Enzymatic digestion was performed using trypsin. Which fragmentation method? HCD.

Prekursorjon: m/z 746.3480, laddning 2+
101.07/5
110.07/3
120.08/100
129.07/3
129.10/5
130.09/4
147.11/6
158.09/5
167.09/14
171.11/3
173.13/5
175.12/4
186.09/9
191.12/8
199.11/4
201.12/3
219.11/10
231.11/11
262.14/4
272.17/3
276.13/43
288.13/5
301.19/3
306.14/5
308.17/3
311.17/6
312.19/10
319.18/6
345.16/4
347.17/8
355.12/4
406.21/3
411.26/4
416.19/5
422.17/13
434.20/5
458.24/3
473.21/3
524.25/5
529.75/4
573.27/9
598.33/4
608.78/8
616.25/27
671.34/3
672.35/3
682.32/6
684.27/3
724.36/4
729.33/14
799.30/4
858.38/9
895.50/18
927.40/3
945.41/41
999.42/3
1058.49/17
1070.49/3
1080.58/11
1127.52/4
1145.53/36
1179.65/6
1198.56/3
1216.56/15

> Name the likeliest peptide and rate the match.
GAFASLSELH[Carbamidomethyl]C[Carbamidomethyl]DK [fairly high]

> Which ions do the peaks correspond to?
- y1, 147.11
- y2, 262.14
- y3, 422.17
- y4, 616.25
- y5, 729.33
- y6, 858.38
- y7, 945.41
- y7^2, 473.21
- y8, 1058.49
- y8^2, 529.75
- y9, 1145.53
- y9^2, 573.27
- y10, 1216.56
- y10^2, 608.78
- y11^2, 682.32
- b2, 129.07
- b3, 276.13
- b4, 347.17
- b5, 434.20
- y1-H2O, 129.10
- y1-NH3, 130.09
- y7-H2O, 927.40
- y9-H2O, 1127.52
- y10-H2O, 1198.56
- b5-H2O, 416.19
- a2, 101.07
- a4, 319.18
- a5, 406.21
- internal SL-CO, 173.13
- internal AF-CO, 191.12
- internal SL, 201.12
- internal AF, 219.11
- internal FAS-H2O, 288.13
- internal FAS, 306.14
- internal LH[Carbamidomethyl], 308.17
- internal H[Carbamidomethyl]C[Carbamidomethyl], 355.12
- internal SELH[Carbamidomethyl], 524.25
- Imm-H, 110.07
- Imm-F, 120.08

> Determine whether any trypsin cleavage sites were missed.
No site was missed.